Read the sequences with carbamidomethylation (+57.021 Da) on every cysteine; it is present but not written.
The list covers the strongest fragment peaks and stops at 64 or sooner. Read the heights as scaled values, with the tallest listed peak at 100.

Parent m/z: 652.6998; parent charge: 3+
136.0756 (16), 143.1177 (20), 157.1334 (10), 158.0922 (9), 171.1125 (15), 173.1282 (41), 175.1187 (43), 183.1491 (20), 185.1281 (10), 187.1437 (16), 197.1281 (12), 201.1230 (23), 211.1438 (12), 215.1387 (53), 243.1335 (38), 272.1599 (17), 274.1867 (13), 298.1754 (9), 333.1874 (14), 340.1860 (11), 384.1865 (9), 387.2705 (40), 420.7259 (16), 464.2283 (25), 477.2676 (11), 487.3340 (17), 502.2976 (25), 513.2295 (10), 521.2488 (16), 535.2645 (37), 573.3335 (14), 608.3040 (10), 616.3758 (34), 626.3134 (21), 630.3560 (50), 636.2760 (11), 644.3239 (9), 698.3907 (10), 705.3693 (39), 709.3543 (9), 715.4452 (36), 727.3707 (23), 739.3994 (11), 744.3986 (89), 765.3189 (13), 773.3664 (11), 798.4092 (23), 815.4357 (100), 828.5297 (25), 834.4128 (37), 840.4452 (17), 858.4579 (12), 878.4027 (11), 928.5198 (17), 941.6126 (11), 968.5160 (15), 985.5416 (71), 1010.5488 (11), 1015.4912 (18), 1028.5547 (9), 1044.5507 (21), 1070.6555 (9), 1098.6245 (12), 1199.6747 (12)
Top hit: LEGTAATITLGIANGADIVR
Match probability: 0.99
Mods: none; Mass error: +4.5 ppm; Matched intensity: 57%; Bonds covered: 14 of 19; Protein: Dihydropteroate synthase (Cthe_2581, A3DIK2); Residues: 354-373; Organism: Acetivibrio thermocellus; Observed mass: 1955.078 Da; Residues whose order the peaks leave open: L1-E2, G3-T7
Identified fragments:
136.0756 16 n/a
143.1177 20 internal LG-CO
157.1334 10 internal IA-CO
158.0922 9 y1-NH3
171.1125 15 internal LG
173.1282 41 n/a
175.1187 43 y1
183.1491 20 n/a
185.1281 10 internal IA
187.1437 16 n/a
197.1281 12 n/a
201.1230 23 n/a
211.1438 12 n/a
215.1387 53 a2
243.1335 38 b2
272.1599 17 a3
274.1867 13 y2
298.1754 9 n/a
333.1874 14 n/a
340.1860 11 n/a
384.1865 9 n/a
387.2705 40 y3
420.7259 16 n/a
464.2283 25 n/a
477.2676 11 n/a
487.3340 17 n/a
502.2976 25 y4
513.2295 10 n/a
521.2488 16 n/a
535.2645 37 n/a
573.3335 14 y5
608.3040 10 n/a
616.3758 34 n/a
626.3134 21 b7-H2O
630.3560 50 y6
636.2760 11 n/a
644.3239 9 b7
698.3907 10 n/a
705.3693 39 n/a
709.3543 9 n/a
715.4452 36 n/a
727.3707 23 y7-NH3
739.3994 11 b8-H2O
744.3986 89 y7
765.3189 13 n/a
773.3664 11 n/a
798.4092 23 y8-NH3
815.4357 100 y8
828.5297 25 n/a
834.4128 37 n/a
840.4452 17 b9-H2O
858.4579 12 b9
878.4027 11 n/a
928.5198 17 y9
941.6126 11 n/a
968.5160 15 y10-NH3
985.5416 71 y10
1010.5488 11 b11-H2O
1015.4912 18 n/a
1028.5547 9 b11
1044.5507 21 n/a
1070.6555 9 n/a
1098.6245 12 y11
1199.6747 12 y12

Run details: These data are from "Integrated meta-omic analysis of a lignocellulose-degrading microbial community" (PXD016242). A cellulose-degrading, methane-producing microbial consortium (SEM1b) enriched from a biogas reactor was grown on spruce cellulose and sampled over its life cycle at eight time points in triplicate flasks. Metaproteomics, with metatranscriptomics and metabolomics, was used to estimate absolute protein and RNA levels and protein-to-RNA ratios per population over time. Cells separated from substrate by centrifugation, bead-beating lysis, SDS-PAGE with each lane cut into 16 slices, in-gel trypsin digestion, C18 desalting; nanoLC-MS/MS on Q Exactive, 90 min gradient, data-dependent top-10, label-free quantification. The digesting enzyme was trypsin. Acquisition: HCD on Q Exactive.